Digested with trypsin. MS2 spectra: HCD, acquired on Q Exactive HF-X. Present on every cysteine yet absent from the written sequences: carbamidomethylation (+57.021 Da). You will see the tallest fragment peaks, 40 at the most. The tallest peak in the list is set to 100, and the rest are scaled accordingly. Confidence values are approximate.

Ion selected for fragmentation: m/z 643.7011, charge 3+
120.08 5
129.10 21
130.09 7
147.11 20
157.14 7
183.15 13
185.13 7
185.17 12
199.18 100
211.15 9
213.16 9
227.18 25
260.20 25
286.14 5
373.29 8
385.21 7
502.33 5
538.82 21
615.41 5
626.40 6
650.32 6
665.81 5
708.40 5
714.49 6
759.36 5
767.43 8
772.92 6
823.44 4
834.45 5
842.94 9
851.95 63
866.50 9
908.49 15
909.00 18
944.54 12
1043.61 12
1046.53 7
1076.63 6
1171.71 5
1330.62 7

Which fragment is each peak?
* 147.11 = y1
* 260.20 = y2
* 373.29 = y3
* 502.33 = y4
* 615.41 = y5
* 714.49 = y6
* 944.54 = y8
* 1043.61 = y9
* 1171.71 = y10
* 708.40 = y12++
* 772.92 = y13++
* 823.44 = y14++
* 851.95 = y15++
* 908.49 = y16++
* 227.18 = b2
* 129.10 = y1-H2O
* 130.09 = y1-NH3
* 842.94 = y15-H2O++
* 199.18 = a2
* 185.17 = internal-VL-CO
* 213.16 = internal-VL
* 909.00 = y16++ isotope

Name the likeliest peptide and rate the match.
{"IIGTEDEKVDDVLEIIK": "good"}

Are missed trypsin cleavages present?
Number missed: 1, directly after K8.

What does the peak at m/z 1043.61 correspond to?
m/z 1043.61 is due to y9, that is, the last 9 residues (VDDVLEIIK), charge 1+.